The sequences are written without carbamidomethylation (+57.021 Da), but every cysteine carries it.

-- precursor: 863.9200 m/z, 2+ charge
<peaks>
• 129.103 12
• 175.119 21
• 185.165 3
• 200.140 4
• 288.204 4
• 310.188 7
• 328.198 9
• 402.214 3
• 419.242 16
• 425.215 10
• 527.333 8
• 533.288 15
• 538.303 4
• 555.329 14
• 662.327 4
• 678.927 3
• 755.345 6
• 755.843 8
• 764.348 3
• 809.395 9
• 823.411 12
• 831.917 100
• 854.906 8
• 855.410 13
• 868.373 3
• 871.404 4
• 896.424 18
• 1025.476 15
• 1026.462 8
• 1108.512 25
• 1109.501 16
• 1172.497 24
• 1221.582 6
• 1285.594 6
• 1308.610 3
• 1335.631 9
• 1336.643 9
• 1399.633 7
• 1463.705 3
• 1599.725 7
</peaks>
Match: KAQNIM[Oxidation]ESFENPFR
Est. probability: 99%
Elemental formula: C75H115N21O24S | Calculated monoisotopic mass: 1725.8145 Da | Share of listed intensity explained: 83% | Backbone bonds with an ion: 11 of 13 | Organism: Homo sapiens | Measured neutral mass: 1725.825 Da | Residues the ladder does not order: K1-A2, P12-F13
Ions assigned:
175.119 y1+
200.140 b2+
310.188 b3-H2O+
328.198 b3+
402.214 y3-NH3+
419.242 y3+
425.215 b4-NH3+
527.333 a5+
533.288 y4+
538.303 b5-NH3+
555.329 b5+
662.327 y5+
755.345 y12-H2O++
755.843 y12-NH3++
764.348 y12++
809.395 y6+
831.917 precursor-CH4SO++
854.906 precursor-H2O++
855.410 precursor-NH3++
896.424 y7+
1025.476 y8+
1108.512 y9-CH4SO+
1172.497 y9+
1285.594 y10+
1308.610 b11+
1335.631 y11-CH4SO+
1336.643 y11-CH4SO+ M+1
1399.633 y11+

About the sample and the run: Sample: Homo sapiens. Protein digestion was performed with trypsin. The technique used to fragment the peptides was HCD.